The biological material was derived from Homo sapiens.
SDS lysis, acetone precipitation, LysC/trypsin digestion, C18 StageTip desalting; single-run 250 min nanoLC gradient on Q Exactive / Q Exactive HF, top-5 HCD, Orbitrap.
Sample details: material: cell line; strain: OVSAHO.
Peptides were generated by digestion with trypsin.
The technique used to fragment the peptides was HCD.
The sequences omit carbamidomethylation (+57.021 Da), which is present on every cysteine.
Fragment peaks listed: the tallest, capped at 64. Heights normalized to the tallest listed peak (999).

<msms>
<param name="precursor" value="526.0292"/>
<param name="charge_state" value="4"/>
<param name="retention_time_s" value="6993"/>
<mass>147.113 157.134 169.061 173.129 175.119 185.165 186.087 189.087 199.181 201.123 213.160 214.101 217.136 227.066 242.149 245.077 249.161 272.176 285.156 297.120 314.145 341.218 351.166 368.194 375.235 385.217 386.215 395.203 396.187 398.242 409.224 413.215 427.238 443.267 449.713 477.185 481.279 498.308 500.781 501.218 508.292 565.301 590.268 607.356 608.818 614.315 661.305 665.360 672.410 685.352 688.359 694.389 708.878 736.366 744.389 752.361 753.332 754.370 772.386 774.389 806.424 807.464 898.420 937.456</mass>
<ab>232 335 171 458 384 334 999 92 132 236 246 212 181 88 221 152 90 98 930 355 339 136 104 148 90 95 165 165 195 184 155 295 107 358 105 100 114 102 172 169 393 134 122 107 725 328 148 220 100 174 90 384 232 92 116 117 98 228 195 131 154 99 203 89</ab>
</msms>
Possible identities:
- KADEGLASLSEDGRSPISIR, probability 99%
Calculated mass: 2100.0811 Da
Precursor mass error: +3.1 ppm
Share of listed intensity explained: 26%
Cleavages seen: 10 of 19
Order not shown by the fragments: K1-L6, G13-R14, S15-I17, S18-I19
Annotation: 175.119 (y1), 242.149 (int(GLA)), 375.235 (y3), 443.267 (y8++), 500.781 (y9++), 565.301 (y10++), 608.818 (y11++), 614.315 (b6), 665.360 (y12++), 672.410 (y6), 685.352 (b7), 708.878 (y13++), 744.389 (y14++), 754.370 (b8-H2O), 772.386 (b8)